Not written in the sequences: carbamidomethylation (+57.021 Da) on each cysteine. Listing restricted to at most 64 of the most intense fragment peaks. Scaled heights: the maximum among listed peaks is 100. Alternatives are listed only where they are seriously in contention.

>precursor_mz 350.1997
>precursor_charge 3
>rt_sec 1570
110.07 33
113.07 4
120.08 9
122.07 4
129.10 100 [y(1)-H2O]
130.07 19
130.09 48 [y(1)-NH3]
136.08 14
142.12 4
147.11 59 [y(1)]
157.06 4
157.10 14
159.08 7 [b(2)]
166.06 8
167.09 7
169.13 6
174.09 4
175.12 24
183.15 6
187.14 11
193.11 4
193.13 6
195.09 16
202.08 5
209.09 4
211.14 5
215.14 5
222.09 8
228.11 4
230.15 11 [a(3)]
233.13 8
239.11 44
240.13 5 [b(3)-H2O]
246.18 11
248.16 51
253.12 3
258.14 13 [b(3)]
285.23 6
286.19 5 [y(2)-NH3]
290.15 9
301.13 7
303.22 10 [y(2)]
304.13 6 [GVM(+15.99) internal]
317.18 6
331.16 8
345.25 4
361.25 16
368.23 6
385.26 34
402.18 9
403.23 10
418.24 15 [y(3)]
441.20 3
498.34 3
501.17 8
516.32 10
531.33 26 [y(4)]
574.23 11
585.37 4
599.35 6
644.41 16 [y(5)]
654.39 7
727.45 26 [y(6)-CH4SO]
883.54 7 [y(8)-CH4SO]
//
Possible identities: {"TGVM(+15.99)LIDRK": "99%"}
Theoretical neutral mass: 1047.5747 Da
Error: +2.5 ppm
Intensity explained: 41%
Bonds covered: 7 of 8
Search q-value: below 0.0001
Protein: Ferritin (ftnA, A0A0B7GY71)
Protein positions: 148-156
Observed mass: 1047.577 Da
Order taken from the database: T1-G2

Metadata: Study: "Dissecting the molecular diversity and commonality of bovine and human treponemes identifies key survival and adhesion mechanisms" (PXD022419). Recorded for this sample: material: cell pellet. Digestion protease: trypsin. Tandem mass spectra were obtained on Q Exactive.